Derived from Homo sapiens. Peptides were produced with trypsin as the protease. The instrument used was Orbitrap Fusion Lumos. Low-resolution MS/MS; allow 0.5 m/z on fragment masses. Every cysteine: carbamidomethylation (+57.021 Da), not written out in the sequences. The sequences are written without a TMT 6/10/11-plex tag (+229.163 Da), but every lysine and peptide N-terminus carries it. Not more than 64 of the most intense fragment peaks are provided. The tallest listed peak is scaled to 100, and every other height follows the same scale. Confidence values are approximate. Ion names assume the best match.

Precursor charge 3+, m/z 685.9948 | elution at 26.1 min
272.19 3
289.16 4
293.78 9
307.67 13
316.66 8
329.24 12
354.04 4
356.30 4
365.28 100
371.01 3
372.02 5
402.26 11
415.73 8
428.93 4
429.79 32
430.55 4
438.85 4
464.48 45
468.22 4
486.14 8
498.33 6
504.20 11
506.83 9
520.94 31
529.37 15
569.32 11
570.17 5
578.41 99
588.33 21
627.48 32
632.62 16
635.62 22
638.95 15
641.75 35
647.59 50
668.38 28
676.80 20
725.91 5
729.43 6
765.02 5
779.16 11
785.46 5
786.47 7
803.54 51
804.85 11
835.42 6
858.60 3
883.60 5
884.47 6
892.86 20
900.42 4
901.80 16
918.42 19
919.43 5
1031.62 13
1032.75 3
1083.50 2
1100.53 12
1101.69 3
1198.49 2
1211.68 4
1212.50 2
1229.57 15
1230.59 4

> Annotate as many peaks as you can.
y2-17 at 272.19 | y2 at 289.16 | b3^2 at 307.67 | b4^2 at 365.28 | y3 at 402.26 | b5^2 at 429.79 | b6-98^2 at 464.48 | b7-98^2 at 520.94 | b8-98^2 at 578.41 | y4 at 588.33 | b8^2 at 627.48 | b9-98^2 at 635.62 | b10-18^2 at 725.91 | b4 at 729.43 | b11-98^2 at 779.16 | y6-18 at 785.46 | y6 at 803.54 | b12-98^2 at 835.42 | b5 at 858.60 | b12^2 at 884.47 | b13-98^2 at 892.86 | y7-18 at 900.42 | y7 at 918.42 | y7 iso1 at 919.43 | y8 at 1031.62 | y8 iso1 at 1032.75 | y9-98 at 1100.53 | y9-98 iso1 at 1101.69 | y9 at 1198.49 | y10-98 at 1229.57 | y10-98 iso1 at 1230.59

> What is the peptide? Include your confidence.
RVEDES(ph)LDNTWLNR (99%)

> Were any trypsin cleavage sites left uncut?
Yes: after R1 (1 in all).

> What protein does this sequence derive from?
Cohesin subunit SA-1 (STAG1, Q8WVM7), residues 1088 to 1101.

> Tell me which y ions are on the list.
y2, y3, y4, y6, y7, y8 and y9.